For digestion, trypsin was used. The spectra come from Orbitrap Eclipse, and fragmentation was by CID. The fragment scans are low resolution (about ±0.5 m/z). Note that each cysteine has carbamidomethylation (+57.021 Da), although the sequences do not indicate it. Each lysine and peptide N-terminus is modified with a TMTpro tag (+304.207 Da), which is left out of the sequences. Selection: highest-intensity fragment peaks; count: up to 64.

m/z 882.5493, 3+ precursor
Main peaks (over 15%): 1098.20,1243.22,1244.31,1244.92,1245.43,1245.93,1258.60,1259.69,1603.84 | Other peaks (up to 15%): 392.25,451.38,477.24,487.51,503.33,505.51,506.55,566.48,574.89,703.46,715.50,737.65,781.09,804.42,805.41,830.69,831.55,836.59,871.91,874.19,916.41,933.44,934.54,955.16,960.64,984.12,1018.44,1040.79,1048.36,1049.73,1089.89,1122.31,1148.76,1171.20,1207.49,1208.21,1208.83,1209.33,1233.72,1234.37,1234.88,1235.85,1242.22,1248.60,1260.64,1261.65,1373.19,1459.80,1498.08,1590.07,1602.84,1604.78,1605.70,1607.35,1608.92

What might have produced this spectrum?
KVNVVEQEKIDK (confident)

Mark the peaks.
y1 (451.38), y2 (566.48), y11 2+ (955.16), b1 (737.65), b2 (836.59), b4 (1049.73), b5 (1148.76), b5 2+ (574.89), b7 2+ (703.46), b9 2+ (984.12), b10 2+ (1040.79), b11 2+ (1098.20), b3-NH3 (933.44), b6-H2O (1259.69), b6-H2O isotope (1260.64)

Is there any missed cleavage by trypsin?
The enzyme failed to cut after K1 and K9, giving a count of 2.

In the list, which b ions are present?
b1, b2, b4, b5, b7, b9, b10 and b11.

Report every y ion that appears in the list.
y1, y2 and y11.

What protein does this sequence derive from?
Alpha-enolase (Eno1, P17182), residues 81 to 92 (not unique: other genes encoding it, 1).